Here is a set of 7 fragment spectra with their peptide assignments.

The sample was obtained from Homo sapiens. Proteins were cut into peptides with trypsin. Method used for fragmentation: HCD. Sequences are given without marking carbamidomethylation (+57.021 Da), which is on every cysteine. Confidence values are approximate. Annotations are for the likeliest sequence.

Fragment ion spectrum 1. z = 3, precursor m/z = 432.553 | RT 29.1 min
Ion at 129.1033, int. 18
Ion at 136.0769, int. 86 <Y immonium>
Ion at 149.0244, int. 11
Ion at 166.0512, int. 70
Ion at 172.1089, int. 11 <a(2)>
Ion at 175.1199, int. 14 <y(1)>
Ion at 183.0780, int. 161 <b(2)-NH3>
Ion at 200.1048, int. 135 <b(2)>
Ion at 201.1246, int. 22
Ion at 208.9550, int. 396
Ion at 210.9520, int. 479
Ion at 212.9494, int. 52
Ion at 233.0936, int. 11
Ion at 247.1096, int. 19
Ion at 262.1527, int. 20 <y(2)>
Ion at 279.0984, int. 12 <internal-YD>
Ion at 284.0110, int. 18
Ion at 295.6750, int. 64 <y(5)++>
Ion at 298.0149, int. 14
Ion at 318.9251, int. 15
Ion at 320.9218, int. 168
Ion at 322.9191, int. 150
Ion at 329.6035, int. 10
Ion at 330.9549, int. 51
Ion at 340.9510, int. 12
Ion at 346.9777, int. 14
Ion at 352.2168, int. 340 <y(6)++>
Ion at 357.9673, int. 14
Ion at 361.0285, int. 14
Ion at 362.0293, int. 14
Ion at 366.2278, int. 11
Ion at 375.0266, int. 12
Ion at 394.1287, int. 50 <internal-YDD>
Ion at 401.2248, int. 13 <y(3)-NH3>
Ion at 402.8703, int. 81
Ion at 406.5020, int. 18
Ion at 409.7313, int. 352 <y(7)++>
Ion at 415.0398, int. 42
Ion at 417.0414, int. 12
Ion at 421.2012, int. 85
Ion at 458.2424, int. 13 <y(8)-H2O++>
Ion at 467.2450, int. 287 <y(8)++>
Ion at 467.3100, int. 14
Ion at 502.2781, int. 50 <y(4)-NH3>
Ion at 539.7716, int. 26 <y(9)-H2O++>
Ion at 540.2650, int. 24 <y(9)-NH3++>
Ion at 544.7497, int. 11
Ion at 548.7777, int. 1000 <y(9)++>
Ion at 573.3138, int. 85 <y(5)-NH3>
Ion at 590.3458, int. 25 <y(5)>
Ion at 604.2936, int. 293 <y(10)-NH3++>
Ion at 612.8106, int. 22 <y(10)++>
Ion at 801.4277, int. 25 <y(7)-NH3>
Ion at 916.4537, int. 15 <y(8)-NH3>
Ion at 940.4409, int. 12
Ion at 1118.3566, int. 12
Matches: {"AQYDDIATRSR": "99%"}
Monoisotopic mass: 1294.6266 Da
Backbone bonds with an ion: 8 of 10

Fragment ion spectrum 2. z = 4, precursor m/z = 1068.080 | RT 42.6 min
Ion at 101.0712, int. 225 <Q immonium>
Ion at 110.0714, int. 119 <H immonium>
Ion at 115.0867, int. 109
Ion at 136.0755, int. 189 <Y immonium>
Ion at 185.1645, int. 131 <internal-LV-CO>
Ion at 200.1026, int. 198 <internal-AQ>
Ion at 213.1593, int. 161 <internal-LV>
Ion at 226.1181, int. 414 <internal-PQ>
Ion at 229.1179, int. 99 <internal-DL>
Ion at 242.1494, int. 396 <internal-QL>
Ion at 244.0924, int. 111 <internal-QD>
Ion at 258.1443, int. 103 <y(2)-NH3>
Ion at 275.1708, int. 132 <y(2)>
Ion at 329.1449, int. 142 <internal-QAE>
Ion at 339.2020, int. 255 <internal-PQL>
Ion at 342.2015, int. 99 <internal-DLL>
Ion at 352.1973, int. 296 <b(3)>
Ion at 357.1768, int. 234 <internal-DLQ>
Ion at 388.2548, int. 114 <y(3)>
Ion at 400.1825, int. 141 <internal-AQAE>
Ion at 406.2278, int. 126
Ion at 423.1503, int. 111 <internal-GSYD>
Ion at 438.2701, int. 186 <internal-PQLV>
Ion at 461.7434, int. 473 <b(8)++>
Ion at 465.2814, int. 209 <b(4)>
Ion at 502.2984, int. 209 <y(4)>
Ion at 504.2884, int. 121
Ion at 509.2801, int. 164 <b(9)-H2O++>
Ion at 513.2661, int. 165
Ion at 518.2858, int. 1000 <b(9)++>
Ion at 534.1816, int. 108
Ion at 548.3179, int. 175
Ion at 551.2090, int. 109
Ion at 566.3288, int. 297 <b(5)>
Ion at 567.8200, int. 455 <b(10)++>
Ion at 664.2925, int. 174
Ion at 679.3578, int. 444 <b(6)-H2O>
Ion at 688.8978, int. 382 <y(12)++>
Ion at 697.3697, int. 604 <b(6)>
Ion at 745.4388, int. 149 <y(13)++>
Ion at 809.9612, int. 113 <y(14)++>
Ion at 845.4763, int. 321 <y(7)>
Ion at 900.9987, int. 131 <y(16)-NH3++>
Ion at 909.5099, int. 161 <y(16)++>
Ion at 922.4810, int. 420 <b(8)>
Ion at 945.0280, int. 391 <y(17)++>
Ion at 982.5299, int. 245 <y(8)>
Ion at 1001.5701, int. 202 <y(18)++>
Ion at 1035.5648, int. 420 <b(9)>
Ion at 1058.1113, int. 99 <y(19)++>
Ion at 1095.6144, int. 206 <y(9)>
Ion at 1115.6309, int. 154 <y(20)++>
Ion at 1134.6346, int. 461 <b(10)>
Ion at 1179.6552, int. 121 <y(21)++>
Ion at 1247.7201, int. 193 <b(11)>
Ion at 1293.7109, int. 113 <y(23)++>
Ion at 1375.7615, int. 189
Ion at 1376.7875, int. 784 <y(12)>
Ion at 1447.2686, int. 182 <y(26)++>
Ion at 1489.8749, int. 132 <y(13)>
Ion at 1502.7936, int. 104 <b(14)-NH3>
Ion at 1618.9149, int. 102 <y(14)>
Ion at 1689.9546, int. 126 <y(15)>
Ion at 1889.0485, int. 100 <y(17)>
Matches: {"TIHLTMPQLVLQGSYDLQDLLAQAELPAILHTELNLQK picked at isotope +1": "85%"}
Monoisotopic mass: 4267.2926 Da
Backbone bonds with an ion: 26 of 37

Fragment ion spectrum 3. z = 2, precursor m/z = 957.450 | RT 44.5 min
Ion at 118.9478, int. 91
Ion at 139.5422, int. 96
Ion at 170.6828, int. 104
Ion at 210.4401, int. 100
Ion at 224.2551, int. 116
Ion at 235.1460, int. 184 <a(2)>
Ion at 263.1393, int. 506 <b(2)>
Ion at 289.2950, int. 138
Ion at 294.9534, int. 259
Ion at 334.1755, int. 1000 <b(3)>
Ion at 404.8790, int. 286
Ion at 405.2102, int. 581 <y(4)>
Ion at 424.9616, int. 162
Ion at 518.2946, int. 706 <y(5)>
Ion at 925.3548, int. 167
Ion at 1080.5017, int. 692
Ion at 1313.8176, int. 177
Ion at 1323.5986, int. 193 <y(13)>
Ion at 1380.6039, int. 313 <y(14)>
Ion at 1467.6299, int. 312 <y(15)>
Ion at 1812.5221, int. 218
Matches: {"VYALSGDQ[Deamidated]GGCSSILGNSK": "90%"}
Monoisotopic mass: 1912.8837 Da
Backbone bonds with an ion: 7 of 18

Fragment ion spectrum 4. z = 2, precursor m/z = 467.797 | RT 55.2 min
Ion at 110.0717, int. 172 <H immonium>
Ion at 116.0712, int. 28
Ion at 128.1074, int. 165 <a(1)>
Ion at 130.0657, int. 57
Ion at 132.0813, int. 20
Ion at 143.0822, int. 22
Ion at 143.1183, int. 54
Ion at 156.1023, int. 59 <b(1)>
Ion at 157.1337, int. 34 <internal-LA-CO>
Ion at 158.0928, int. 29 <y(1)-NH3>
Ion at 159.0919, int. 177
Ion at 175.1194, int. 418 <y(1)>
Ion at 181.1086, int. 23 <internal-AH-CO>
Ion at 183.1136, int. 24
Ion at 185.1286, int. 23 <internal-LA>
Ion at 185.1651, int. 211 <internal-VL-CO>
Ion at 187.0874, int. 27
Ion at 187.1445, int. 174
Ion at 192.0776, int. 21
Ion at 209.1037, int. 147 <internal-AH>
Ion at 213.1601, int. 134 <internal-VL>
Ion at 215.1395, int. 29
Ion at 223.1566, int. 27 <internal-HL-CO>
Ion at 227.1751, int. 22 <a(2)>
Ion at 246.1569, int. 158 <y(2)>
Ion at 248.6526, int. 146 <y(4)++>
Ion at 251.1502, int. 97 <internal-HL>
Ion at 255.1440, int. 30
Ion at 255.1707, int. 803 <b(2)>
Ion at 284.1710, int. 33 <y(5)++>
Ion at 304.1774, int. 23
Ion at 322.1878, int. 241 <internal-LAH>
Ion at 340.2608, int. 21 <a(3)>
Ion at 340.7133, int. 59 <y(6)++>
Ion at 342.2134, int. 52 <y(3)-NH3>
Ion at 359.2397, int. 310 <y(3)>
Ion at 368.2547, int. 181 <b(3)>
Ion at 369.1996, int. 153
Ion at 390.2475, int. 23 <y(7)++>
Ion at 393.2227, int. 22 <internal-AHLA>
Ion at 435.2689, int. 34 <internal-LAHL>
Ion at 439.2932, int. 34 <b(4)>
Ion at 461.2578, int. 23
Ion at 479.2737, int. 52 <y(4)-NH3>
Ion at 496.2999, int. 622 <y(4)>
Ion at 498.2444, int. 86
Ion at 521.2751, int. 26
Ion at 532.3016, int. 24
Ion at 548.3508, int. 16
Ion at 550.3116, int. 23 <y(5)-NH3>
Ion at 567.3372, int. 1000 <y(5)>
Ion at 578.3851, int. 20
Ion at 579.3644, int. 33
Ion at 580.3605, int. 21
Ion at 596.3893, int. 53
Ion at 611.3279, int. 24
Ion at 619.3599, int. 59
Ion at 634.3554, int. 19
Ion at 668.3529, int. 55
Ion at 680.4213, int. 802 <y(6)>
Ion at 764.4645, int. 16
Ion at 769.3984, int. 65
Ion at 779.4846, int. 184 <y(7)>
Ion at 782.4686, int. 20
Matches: {"[Acetyl]-LVLAHLAR": "99%"}
Monoisotopic mass: 933.5760 Da
Backbone bonds with an ion: 7 of 7

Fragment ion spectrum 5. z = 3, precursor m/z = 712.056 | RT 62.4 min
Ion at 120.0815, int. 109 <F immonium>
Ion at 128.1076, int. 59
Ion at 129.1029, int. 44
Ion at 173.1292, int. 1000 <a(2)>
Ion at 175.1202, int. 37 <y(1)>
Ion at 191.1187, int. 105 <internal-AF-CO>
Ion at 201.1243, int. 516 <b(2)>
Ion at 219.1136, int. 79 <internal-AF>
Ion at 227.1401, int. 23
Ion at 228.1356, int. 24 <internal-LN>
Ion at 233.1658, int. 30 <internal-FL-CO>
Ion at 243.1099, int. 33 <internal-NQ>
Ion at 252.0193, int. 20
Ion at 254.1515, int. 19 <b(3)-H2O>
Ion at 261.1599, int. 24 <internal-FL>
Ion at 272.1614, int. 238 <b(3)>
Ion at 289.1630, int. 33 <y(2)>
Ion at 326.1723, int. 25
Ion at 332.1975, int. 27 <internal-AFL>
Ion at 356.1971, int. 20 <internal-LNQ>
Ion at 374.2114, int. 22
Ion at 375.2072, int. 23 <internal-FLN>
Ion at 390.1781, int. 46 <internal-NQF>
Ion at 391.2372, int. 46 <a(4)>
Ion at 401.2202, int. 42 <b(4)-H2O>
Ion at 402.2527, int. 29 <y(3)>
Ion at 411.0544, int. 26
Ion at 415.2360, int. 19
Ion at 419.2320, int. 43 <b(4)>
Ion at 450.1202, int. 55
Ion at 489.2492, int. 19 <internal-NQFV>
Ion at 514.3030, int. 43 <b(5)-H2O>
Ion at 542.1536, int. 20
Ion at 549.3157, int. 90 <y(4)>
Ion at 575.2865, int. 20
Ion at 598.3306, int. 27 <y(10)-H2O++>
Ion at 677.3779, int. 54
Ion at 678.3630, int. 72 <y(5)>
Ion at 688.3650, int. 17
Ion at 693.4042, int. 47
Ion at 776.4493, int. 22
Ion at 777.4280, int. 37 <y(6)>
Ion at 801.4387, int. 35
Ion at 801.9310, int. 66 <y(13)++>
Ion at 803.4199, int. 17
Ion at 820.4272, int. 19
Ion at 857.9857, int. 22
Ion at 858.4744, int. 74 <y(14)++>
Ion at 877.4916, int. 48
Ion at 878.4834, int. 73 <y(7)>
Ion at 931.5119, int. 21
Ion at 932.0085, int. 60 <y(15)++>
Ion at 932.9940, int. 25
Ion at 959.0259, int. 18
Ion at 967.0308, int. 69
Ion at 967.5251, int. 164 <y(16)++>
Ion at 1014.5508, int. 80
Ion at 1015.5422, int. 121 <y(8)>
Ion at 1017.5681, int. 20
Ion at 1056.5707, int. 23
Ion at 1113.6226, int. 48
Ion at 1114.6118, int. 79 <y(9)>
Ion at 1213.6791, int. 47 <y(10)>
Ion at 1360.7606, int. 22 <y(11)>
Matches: {"TVAFLNQFVVHTVQ[Deamidated]FLNR": "98%"}
Monoisotopic mass: 2133.1371 Da
Backbone bonds with an ion: 15 of 17

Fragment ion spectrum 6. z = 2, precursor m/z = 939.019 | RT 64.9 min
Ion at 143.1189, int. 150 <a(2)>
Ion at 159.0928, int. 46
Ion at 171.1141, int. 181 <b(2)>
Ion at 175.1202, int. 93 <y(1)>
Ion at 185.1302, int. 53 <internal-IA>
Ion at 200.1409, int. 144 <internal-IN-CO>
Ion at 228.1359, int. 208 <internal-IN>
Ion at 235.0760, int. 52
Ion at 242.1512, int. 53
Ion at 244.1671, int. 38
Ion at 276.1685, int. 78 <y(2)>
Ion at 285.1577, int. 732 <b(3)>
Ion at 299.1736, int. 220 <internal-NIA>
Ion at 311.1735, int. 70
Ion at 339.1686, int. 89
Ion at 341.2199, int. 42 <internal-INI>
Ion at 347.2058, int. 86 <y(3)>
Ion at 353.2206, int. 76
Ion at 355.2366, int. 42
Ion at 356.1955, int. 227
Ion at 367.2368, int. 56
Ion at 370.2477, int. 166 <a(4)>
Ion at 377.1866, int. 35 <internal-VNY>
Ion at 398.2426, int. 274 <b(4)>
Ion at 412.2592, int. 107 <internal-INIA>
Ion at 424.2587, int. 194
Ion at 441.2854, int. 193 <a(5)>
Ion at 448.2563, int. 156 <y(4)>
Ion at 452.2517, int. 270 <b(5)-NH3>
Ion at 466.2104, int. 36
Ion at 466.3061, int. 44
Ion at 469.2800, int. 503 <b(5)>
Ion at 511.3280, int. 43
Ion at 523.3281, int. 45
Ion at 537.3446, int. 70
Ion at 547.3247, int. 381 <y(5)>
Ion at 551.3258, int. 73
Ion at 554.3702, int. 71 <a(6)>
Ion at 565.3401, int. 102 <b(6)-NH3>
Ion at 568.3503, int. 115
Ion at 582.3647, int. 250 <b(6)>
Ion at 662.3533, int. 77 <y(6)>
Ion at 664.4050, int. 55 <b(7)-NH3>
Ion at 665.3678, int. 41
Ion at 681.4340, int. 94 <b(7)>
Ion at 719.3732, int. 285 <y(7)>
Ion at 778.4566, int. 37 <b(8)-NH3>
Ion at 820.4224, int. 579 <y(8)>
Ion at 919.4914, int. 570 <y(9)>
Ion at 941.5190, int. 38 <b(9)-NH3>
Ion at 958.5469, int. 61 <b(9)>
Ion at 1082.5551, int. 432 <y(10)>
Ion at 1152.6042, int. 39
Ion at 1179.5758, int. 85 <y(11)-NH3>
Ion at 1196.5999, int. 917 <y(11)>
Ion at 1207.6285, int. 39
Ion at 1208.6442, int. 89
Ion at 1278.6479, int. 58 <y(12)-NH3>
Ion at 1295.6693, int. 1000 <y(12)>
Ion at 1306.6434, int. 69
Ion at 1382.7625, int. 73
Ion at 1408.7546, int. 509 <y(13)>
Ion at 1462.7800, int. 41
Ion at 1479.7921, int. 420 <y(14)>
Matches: {"GINIAIVNYVTGN[Deamidated]VTATR": "99%"}
Monoisotopic mass: 1876.0054 Da
Backbone bonds with an ion: 16 of 17

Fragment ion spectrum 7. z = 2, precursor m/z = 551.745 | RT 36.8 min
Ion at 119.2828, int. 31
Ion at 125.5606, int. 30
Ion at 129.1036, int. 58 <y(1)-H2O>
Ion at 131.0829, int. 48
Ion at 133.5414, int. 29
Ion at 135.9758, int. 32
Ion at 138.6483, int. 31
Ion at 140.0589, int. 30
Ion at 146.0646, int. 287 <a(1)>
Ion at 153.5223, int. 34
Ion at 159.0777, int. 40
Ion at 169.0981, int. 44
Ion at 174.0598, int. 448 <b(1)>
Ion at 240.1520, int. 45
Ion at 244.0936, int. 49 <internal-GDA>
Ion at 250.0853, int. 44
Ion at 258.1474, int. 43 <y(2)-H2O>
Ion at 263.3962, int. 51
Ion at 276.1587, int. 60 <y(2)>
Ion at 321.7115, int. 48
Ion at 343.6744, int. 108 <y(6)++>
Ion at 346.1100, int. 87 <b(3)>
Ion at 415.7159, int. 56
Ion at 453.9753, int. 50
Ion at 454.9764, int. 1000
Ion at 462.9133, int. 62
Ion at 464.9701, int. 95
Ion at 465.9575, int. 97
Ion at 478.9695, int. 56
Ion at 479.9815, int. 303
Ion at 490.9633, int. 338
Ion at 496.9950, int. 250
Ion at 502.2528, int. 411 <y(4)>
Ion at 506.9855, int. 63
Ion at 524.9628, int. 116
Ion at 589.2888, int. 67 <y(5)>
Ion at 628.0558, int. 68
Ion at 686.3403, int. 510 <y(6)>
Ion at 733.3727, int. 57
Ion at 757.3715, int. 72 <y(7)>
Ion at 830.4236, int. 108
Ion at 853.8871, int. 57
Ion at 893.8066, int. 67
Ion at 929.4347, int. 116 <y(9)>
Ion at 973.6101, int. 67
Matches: {"[Acetyl]-MGDAPSPEEK": "99%"}
Monoisotopic mass: 1101.4648 Da
Backbone bonds with an ion: 6 of 9